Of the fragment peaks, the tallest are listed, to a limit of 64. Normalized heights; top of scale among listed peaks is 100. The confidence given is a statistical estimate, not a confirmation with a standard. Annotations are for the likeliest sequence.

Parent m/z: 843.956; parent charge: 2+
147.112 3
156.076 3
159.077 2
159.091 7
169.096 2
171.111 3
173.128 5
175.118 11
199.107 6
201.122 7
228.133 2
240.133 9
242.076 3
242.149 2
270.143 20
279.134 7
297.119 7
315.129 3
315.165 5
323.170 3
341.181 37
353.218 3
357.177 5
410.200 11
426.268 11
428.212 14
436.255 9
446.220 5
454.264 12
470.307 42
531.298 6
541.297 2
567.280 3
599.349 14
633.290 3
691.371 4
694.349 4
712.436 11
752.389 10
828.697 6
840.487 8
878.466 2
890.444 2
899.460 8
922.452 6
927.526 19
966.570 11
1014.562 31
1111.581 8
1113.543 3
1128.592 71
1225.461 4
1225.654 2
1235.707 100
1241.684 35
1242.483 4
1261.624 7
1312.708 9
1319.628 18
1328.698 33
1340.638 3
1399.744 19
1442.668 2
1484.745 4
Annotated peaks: 175.12 y1, 470.31 y4, 599.35 y5, 712.44 y6, 840.49 y7, 927.53 y8, 1014.56 y9, 1128.59 y10, 1241.68 y11, 1312.71 y12, 1399.74 y13, 446.22 b5, 1111.58 y10-NH3, 691.37 y13-H2O²⁺, 270.14 b3-H2O, 357.18 b4-H2O, 428.21 b5-H2O, 541.30 b6-H2O, 159.08 int(SA), 173.13 int(SI-CO), 201.12 int(SI), 228.13 int(LN), 242.15 int(QL), 315.17 int(LNS)
Possible peptides: {"SSISALNSSQLEPVVR": 0.99}
Chemical formula: C71H123N21O26
Theoretical neutral mass: 1685.8948 Da
Intensity explained: 48%
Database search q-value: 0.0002
Source protein: Dedicator of cytokinesis protein 7 (DOCK7, Q96N67)
Residues: 772-787
Organism: Homo sapiens
Stretches of unproven order: S1-I3, P13-V15

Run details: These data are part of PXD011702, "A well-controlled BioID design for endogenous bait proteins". In terms of species, the sample is from Homo sapiens. HCT116 cells, doxorubicin 1 µM and biotin 50 µM for 24 h, RIPA lysis, streptavidin bead enrichment of biotinylated proteins, on-bead trypsin digestion, label-free LC-MS/MS on Q Exactive (HCD). Recorded for this sample: strain: HCT116; material: cells; treatment: doxorubicin and biotin; dose: doxorubicin 1 µM; biotin 50 µM; time: 24 h; medium: McCoy's 5A with dialyzed FBS; extract: streptavidin enrichment of biotinylated proteins. Proteins were cut into peptides with trypsin. The experiment used Q Exactive as its mass spectrometer. These are deconvoluted peaks, so an ion of higher charge, the precursor included, can appear at its 1+ m/z.